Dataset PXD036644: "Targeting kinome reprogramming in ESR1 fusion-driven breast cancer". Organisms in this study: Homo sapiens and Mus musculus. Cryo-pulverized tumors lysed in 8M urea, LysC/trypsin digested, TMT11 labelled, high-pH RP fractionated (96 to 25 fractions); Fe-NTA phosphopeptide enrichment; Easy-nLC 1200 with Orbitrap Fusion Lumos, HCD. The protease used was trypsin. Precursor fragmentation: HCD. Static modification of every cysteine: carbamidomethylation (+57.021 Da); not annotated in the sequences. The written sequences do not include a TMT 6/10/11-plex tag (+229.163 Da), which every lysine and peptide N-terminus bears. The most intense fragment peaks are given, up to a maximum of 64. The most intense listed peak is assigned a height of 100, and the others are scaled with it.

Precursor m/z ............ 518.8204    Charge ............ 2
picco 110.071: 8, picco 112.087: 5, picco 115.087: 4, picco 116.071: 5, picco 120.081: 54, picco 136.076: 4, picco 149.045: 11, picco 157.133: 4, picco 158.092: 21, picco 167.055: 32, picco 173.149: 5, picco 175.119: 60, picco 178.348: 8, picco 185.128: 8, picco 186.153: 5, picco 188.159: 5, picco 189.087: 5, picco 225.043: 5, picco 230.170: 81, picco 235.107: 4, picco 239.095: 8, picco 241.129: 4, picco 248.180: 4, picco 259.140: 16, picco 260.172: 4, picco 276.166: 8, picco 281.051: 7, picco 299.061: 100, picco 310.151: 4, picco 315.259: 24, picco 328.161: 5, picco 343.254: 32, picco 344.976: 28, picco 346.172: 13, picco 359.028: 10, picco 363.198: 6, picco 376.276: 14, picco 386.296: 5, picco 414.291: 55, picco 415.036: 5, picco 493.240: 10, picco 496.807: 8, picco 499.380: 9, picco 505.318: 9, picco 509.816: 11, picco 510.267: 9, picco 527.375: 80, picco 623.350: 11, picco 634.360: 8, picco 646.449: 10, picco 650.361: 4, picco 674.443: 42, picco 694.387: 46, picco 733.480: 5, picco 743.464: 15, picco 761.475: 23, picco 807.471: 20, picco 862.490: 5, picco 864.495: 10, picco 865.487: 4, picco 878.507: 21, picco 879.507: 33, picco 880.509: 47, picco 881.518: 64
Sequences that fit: {"IALFSTR": 0.99}
PTMs: only the fixed ones
Molecular formula: C45[13C]4H82N11[15N]O12
Calculated monoisotopic mass: 1035.6280 Da
Mass error: -1.7 ppm
Matched intensity: 56%
Bonds covered: 6 of 6
Residues whose order the peaks leave open: none
What each peak is:
picco 110.071: 8 n/a, picco 112.087: 5 imm R-NH3, picco 115.087: 4 n/a, picco 116.071: 5 n/a, picco 120.081: 54 imm F, picco 136.076: 4 n/a, picco 149.045: 11 n/a, picco 157.133: 4 int AL-CO, picco 158.092: 21 y1-NH3, picco 167.055: 32 n/a, picco 173.149: 5 n/a, picco 175.119: 60 y1, picco 178.348: 8 n/a, picco 185.128: 8 int AL, picco 186.153: 5 n/a, picco 188.159: 5 n/a, picco 189.087: 5 int ST, picco 225.043: 5 n/a, picco 230.170: 81 tag ion, picco 235.107: 4 int FS, picco 239.095: 8 n/a, picco 241.129: 4 n/a, picco 248.180: 4 n/a, picco 259.140: 16 y2-NH3, picco 260.172: 4 n/a, picco 276.166: 8 y2, picco 281.051: 7 n/a, picco 299.061: 100 n/a, picco 310.151: 4 n/a, picco 315.259: 24 a1, picco 328.161: 5 n/a, picco 343.254: 32 b1, picco 344.976: 28 n/a, picco 346.172: 13 y3-NH3, picco 359.028: 10 n/a, picco 363.198: 6 y3, picco 376.276: 14 n/a, picco 386.296: 5 a2, picco 414.291: 55 b2, picco 415.036: 5 n/a, picco 493.240: 10 y4-NH3, picco 496.807: 8 n/a, picco 499.380: 9 a3, picco 505.318: 9 n/a, picco 509.816: 11 prec-H2O^2, picco 510.267: 9 y4, picco 527.375: 80 b3, picco 623.350: 11 y5, picco 634.360: 8 n/a, picco 646.449: 10 a4, picco 650.361: 4 n/a, picco 674.443: 42 b4, picco 694.387: 46 y6, picco 733.480: 5 a5, picco 743.464: 15 b5-H2O, picco 761.475: 23 b5, picco 807.471: 20 n/a, picco 862.490: 5 n/a, picco 864.495: 10 n/a, picco 865.487: 4 n/a, picco 878.507: 21 n/a, picco 879.507: 33 n/a, picco 880.509: 47 n/a, picco 881.518: 64 n/a